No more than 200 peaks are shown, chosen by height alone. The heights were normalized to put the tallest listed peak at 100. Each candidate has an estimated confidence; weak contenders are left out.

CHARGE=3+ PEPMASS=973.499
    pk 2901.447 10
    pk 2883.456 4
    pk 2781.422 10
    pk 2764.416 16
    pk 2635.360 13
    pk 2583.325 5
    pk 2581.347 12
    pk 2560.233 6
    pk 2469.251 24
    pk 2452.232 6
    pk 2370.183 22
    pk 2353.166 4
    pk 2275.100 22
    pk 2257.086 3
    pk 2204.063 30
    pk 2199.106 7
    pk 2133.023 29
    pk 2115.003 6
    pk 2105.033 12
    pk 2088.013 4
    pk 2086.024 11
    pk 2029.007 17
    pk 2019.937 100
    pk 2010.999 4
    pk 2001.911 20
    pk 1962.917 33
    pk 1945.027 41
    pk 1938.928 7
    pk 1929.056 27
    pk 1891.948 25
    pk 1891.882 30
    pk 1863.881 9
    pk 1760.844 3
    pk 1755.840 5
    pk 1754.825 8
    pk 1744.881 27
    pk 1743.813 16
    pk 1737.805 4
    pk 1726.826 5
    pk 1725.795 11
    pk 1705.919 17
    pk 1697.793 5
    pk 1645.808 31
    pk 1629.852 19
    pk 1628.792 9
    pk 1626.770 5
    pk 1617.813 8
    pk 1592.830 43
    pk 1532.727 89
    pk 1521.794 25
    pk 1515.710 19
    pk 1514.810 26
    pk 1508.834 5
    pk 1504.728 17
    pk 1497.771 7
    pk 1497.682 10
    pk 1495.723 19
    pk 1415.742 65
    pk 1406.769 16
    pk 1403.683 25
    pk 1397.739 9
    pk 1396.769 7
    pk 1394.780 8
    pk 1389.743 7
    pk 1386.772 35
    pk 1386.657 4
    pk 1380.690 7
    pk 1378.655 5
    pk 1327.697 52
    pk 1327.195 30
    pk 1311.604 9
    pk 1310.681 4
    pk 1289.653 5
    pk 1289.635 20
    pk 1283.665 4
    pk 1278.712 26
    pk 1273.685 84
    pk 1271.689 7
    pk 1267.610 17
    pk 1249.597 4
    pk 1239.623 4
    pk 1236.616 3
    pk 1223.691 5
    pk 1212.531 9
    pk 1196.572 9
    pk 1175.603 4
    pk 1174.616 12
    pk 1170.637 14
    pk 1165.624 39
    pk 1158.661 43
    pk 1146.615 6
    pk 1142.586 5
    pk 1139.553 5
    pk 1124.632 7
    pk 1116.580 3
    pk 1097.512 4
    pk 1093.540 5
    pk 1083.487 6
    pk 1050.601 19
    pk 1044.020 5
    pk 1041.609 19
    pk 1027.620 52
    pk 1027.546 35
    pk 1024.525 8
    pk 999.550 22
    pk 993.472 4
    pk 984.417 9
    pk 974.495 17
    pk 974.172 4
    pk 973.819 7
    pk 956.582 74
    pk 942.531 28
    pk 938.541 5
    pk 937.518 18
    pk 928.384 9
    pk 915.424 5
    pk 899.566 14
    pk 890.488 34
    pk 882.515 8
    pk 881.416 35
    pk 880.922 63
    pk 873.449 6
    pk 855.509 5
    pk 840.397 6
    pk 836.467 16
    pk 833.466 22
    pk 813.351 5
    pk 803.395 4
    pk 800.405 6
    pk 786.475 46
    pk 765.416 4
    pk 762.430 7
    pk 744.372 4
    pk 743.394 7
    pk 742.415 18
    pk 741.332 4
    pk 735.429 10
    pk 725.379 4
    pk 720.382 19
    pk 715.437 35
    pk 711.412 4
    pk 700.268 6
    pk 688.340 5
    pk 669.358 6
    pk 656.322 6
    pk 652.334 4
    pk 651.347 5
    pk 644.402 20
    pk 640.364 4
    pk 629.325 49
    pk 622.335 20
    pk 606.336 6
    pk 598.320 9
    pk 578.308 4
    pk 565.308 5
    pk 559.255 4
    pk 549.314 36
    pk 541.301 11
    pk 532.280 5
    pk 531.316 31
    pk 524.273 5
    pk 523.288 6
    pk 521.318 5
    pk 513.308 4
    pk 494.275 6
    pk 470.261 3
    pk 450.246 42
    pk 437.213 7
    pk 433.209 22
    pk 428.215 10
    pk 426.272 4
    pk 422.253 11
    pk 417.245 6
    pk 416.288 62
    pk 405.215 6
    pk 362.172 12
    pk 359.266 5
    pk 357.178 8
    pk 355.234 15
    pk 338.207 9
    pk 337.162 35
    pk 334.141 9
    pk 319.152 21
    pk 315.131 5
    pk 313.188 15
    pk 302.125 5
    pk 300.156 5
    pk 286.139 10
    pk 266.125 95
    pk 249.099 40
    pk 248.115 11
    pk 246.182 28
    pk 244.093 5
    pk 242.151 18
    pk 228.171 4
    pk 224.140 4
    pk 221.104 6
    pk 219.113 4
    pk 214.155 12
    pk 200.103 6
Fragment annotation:
y2 +VK	246.182
y3 +I	359.266
y4 +G	416.288
y5 +D	531.316
y6 +I	644.402
y7 +A	715.437
y8 +A	786.475
y9 +L	899.566
y10 +G	956.582
y11 +A	1027.620
y12 +M	1158.661
y13 +D	1273.685
y14 +I	1386.772
y16 +NE	1629.852
y17 +D	1744.881
y18 +F	1891.948
y19 +H	2029.007
y20 +G	2086.024
y21 +I	2199.106
y23 +GN	2370.183
y24 +V	2469.251
y26²⁺ +AI	1327.195
y27 +Q	2781.422
b2 +HQ	266.125
b3 +A	337.162
b4 +I	450.246
b5 +V	549.314
b6 +G	606.336
b7 +N	720.382
b8 +I	833.466
b9 +G	890.488
b10 +H	1027.546
b11 +F	1174.616
b12 +D	1289.635
b13 +N	1403.683
b14 +E	1532.727
b15 +I	1645.808
b16 +D	1760.844
b16²⁺	880.922
b17 +M	1891.882
b18 +A	1962.917
b19 +G	2019.937
b20 +L	2133.023
b21 +A	2204.063
b22 +A	2275.100
b25 +IDG	2560.233
y2-H2O	228.171
y5-H2O	513.308
y19-H2O	2010.999
y23-NH3	2353.166
y24-NH3	2452.232
y26-H2O	2635.360
y27-NH3	2764.416
b2-H2O	248.115
b2-NH3	249.099
b3-H2O	319.152
b13-NH3	1386.657
b14-NH3	1515.710
b15-NH3	1628.792
b16-NH3	1743.813
b19-H2O	2001.911
b20-H2O	2115.003
b22-H2O	2257.086
a4	422.253
a5	521.318
a10	999.550
a11	1146.615
a14	1504.728
a15	1617.813
a17	1863.881
a20	2105.033
int. QA	200.103
int. AGL	242.151
int. NE	244.093
int. IDG	286.139
int. AID	300.156
int. QAI	313.188
int. NEI	357.178
y26²⁺ M+1	1327.697
Potential peptides:
1. HQAIVGNIGHFDNEIDMAGLAAIDGIVK (confidence 99%)
Modifications: none
Molecular formula: C128H204N36O40S
Calculated mass: 2917.4756 Da
Backbone bonds with an ion: 26 of 27
Order not fixed by the main ion series: V27-K28

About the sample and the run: Sample organism: Streptomyces rimosus subsp. rimosus. Conditions of this sample: material: cells. Digestion of the proteins employed trypsin. The peptides were measured on Q Exactive HF. The peak lists were processed by MaxQuant, which moves fragments of known charge to their 1+ m/z.